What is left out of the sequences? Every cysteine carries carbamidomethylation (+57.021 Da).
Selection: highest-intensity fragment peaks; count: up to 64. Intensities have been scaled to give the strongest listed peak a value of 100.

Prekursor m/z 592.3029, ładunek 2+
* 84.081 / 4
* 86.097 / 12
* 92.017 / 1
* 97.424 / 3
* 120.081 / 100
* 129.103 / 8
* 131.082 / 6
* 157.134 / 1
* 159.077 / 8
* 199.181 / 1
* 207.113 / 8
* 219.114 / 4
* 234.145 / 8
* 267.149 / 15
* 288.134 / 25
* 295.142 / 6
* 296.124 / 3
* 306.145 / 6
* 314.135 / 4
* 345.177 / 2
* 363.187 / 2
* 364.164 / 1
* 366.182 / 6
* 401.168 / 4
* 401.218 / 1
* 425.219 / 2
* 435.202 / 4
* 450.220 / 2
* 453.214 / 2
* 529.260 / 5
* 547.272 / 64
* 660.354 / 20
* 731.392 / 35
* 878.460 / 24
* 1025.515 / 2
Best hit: ASFFALPSESK, probability 0.99
From protein: Uncharacterized protein (NVIE_023740, A0A060HN80); Position in protein: 40-50; Protein's organism: Nitrososphaera viennensis; Measured neutral mass: 1182.591 Da
Peaks accounted for: 234.145 = y2; 363.187 = y3; 450.220 = y4; 547.272 = y5; 660.354 = y6; 731.392 = y7; 878.460 = y8; 159.077 = b2; 306.145 = b3; 453.214 = b4; 129.103 = y1-H2O; 345.177 = y3-H2O; 529.260 = y5-H2O; 288.134 = b3-H2O; 435.202 = b4-H2O; 131.082 = a2; 425.219 = a4; 219.114 = int(FA); 267.149 = int(FF-CO); 295.142 = int(FF); 296.124 = int(PSE-H2O); 314.135 = int(PSE); 366.182 = int(FFA); 401.168 = int(PSES); 84.081 = imm K-NH3; 86.097 = imm L/I; 120.081 = imm F

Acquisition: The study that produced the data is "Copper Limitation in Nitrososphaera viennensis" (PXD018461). The sample material stems from Nitrososphaera viennensis EN76. Sample details: strain: EN76; material: cells; treatment: copper limitation (TETA chelator); time: 13 days; extract: TRIzol protein extract. Cleavage enzyme: trypsin. Mass spectrometer used: Q Exactive Plus. Fragment peaks have been charge-reduced to 1+ wherever their charge could be determined.